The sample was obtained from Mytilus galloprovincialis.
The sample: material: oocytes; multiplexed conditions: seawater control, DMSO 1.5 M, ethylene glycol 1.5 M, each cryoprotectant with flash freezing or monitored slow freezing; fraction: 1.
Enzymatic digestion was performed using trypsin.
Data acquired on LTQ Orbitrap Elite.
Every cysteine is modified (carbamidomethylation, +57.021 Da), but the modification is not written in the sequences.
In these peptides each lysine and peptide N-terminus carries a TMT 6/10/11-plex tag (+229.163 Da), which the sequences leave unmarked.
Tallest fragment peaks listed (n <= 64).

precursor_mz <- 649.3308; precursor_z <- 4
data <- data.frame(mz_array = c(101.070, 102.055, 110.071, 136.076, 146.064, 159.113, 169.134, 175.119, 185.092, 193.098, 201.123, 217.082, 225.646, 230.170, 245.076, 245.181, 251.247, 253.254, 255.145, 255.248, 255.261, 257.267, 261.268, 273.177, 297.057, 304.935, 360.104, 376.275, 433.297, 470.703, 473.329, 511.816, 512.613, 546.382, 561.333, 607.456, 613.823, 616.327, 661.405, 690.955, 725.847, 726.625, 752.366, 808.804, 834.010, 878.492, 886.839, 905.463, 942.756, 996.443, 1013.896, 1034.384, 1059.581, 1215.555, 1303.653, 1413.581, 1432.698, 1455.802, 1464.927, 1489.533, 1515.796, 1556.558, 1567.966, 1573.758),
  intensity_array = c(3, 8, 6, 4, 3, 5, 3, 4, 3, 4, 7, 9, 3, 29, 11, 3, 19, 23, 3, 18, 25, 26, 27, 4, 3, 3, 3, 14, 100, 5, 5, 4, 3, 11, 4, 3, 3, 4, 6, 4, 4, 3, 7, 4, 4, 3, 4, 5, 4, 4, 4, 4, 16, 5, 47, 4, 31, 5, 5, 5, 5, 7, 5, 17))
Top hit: ENKNDEDEASVDEDIGK
Probability correct: 99%
Other candidates: none
Elemental formula: C99[13C]12H179N24[15N]3O43
Source protein: Heat shock protein 90kDa beta (MGAL_10B072105, A0A8B6BR27)
Protein positions: 25-41
Organism: Mytilus galloprovincialis
Neutral mass: 2593.294 Da
Cleavage: one end was not made by the enzyme
Identified fragments: 102.06: imm E, 217.08: internal-DE-CO, 230.17: cleaved tag, 245.08: internal-DE, 360.10: internal-DED, 376.28: y1, 433.30: y2, 546.38: y3, 661.41: y4, 752.37: b9++, 1059.58: b5, 1303.65: b7, 1432.70: b8